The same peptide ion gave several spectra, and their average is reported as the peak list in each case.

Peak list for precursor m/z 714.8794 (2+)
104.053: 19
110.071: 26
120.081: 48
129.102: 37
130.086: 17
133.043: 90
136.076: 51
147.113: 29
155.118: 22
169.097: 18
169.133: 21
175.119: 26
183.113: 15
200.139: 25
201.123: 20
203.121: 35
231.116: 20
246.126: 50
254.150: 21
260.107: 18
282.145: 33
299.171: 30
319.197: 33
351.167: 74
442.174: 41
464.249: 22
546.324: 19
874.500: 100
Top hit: Q(pyro)AVC(cam)IGSALNITAK (0.90)
Modified residues: cyclisation to pyroglutamate on Q1 and carbamidomethylation on C4; Formula: C61H105N17O20S; Calculated monoisotopic mass: 1427.7443 Da; Explained intensity: 51%; Bond coverage: 6 of 13; Protein: Outer membrane lipoprotein RcsF (rcsF, P69411); Taxon: Escherichia coli; Order not shown by the fragments: Q1-V3, G6-L9, N10-I11, T12-A13
Explained peaks:
ion	m/z
y1	147.113
y3	319.197
y5	546.324
y9	874.500
b3	282.145
b4	442.174
y1-H2O	129.102
y1-NH3	130.086
y2-H2O	200.139
y2-NH3	201.123
a3	254.150
int(ALN)	299.171
Imm-C(cam)	133.043

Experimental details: In terms of species, the sample is from Escherichia coli. Peptides were fragmented with HCD.